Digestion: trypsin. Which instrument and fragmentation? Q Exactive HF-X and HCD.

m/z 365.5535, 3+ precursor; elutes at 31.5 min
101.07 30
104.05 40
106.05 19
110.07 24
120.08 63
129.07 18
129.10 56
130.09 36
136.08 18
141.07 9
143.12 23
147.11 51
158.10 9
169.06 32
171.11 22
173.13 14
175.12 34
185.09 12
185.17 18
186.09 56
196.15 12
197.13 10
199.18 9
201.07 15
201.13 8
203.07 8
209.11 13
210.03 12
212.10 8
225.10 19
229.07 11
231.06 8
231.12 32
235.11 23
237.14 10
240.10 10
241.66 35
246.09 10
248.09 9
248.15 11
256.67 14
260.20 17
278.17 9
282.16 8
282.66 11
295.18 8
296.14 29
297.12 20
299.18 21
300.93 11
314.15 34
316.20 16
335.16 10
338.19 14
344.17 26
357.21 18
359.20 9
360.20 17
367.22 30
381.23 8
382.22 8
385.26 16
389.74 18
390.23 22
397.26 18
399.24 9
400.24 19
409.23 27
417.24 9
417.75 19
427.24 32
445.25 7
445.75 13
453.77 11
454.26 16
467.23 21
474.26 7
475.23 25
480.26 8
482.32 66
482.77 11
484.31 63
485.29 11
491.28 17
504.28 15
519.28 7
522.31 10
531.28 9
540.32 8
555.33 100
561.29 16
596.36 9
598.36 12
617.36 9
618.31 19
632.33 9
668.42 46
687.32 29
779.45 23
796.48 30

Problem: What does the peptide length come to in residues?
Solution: Peptide length = 10 residues.

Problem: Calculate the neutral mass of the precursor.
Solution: Neutral mass: 1093.639 Da; formula: (m/z − 1.00728) × 3.

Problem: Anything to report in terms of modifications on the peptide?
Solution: No.

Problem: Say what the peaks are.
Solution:
- 147.11: y1
- 260.20: y2
- 397.26: y3
- 555.33: y5
- 278.17: y5²⁺
- 668.42: y6
- 796.48: y7
- 491.28: y9²⁺
- 171.11: b2
- 299.18: b3
- 427.24: b4
- 540.32: b5
- 129.10: y1-H2O
- 130.09: y1-NH3
- 779.45: y7-NH3
- 389.74: y7-H2O²⁺
- 390.23: y7-NH3²⁺
- 453.77: y8-H2O²⁺
- 454.26: y8-NH3²⁺
- 482.77: y9-NH3²⁺
- 409.23: b4-H2O
- 522.31: b5-H2O
- 143.12: a2
- 399.24: a4
- 296.14: internal ASH
- 314.15: internal GQQ
- 338.19: internal SHI
- 101.07: Imm-Q
- 110.07: Imm-H

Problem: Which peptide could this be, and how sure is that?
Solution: IGQQIASHIK (99%)

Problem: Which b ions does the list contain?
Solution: b2, b3, b4 and b5.